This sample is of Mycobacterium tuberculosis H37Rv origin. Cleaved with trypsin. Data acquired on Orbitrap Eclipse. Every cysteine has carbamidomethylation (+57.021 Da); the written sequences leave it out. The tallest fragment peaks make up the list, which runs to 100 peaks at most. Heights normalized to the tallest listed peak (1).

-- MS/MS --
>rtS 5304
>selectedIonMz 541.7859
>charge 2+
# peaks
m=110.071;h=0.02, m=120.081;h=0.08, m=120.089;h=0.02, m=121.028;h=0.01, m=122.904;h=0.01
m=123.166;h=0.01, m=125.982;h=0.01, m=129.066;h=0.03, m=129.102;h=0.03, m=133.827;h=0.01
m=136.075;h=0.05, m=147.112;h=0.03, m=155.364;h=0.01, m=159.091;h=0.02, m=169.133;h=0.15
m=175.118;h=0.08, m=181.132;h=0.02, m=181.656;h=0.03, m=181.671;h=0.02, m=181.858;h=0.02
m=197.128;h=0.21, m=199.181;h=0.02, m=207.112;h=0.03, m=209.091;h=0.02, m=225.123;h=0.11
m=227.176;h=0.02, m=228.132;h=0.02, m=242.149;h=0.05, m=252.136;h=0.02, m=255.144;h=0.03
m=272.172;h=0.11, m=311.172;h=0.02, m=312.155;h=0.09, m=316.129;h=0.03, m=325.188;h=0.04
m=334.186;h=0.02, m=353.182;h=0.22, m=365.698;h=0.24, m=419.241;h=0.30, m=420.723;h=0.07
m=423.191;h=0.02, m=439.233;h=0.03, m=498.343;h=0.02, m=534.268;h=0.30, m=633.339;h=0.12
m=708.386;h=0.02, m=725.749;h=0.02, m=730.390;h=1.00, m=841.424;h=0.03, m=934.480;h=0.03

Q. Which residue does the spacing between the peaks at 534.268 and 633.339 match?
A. That is a gap of 99.071, so it matches valine (V) (residue mass 99.068).

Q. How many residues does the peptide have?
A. 9 residues in total.

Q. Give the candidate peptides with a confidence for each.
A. (-17.03)-QLQPVDFPR 99%

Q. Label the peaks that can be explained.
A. 175.118 is y1, 272.172 is y2, 419.241 is y3, 534.268 is y4, 633.339 is y5, 730.390 is y6, 365.698 is y6(2+), 225.123 is b2, 353.182 is b3, 255.144 is y2-NH3, 841.424 is y7-NH3, 420.723 is y7-H2O(2+), 207.112 is b2-H2O, 197.128 is a2, 325.188 is a3, 242.149 is LQ internal, 312.155 is PVD internal, 120.081 is F immonium

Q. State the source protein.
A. CRP-like cAMP-activated global transcriptional regulator (crp, P9WMH3), residues 25 to 33.

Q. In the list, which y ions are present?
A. y1, y2, y3, y4, y5 and y6.

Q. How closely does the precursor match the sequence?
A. Error in ppm: +1.5 (calculated m/z 541.7851).